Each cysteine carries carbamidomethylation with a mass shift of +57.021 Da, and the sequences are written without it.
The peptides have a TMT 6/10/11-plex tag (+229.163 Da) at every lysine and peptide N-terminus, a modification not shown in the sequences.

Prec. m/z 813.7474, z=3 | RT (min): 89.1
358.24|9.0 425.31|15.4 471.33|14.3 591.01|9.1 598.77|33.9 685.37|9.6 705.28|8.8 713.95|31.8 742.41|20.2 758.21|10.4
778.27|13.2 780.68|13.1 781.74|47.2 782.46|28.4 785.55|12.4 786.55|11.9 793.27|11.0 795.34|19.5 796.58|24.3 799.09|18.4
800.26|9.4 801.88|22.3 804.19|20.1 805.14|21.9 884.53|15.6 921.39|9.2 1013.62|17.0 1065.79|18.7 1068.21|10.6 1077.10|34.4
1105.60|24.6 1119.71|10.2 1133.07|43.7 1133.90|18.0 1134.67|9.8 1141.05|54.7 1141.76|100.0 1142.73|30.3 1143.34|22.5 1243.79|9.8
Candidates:
  GPLTSGAAETEMSEMKGER (confident, 99%)
PTMs: only the fixed ones; Elemental formula: C95[13C]8H173N25[15N]2O36S2; Calculated mass: 2438.2187 Da; Intensity explained: 35%; Source protein: Syntaxin 16 (PAPYR_8240, A0ABQ8UCJ2); Organism: Paratrimastix pyriformis; Residues the ladder does not order: P2-T4, T10-E11, S13-E14, M15-E18
Annotation: {"425.31": "y(5)^2+", "598.77": "y(8)^2+ or b(4)", "685.37": "b(5)", "713.95": "y(10)^2+", "742.41": "b(6)", "778.27": "y(11)^2+", "785.55": "a(7)", "805.14": "y(12)-H2O^2+", "884.53": "b(8)", "921.39": "y(15)^2+", "1013.62": "b(9)", "1065.79": "y(7)", "1077.10": "y(18)^2+", "1133.07": "b(18)^2+", "1243.79": "b(11)"}

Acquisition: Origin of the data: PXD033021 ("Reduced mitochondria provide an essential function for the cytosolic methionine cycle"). Species: Paratrimastix pyriformis. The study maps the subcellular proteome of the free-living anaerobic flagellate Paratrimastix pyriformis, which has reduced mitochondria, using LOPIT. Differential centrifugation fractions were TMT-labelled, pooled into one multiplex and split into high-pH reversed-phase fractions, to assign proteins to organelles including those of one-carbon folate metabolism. Conditions of this sample: material: cells; tmt channels: differential centrifugation subcellular fractions (LOPIT). Proteins were digested with trypsin. Data were collected with CID fragmentation on Orbitrap Fusion. Fragment masses are of low resolution, good to about 0.5 m/z.